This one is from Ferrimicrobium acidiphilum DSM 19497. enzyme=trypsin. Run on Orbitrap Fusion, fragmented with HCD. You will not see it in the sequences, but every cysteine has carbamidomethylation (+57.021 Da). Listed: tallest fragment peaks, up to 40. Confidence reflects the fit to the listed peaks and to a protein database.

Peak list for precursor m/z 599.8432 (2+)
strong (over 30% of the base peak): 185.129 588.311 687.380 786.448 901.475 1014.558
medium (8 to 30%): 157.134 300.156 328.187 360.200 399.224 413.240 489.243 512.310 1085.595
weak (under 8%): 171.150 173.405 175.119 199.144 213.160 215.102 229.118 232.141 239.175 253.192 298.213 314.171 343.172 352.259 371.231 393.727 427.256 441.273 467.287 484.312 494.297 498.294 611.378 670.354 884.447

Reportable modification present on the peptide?
Modifications to report: none.

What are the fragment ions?
y(6) 687.380; y(8) 901.475; y(5) 588.311; y(9) 1014.558; y(7) 786.448; b(2) 185.129; y(4) 489.243; b(4) 413.240; a(2) 157.134; y(10) 1085.595; internal-ALDV 399.224; internal-LDV 328.187; y(3) 360.200; internal-ALD 300.156; b(5) 512.310; internal-LD 229.118; a(5) 484.312; b(3) 298.213; b(6) 611.378; y(2) 232.141; internal-LDVV 427.256; internal-DVV 314.171; y(6)-17 670.354; y(8)-17 884.447; internal-VV 199.144; y(1) 175.119; y(3)-17 343.172; internal-DV 215.102; b(5)-18 494.297; internal-VV-28 171.150; y(7)^2 393.727

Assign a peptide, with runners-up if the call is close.
LALDVVVEQGR
Reliability: 99%

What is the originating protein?
DNA-directed RNA polymerase subunit alpha (rpoA, A0A0D8FWV2), residues 135 to 145.

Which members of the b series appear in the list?
b2, b3, b4, b5 and b6.

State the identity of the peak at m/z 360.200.
The peak at m/z 360.200 is the ion y(3), which here means the last 3 residues (QGR), charge 1+.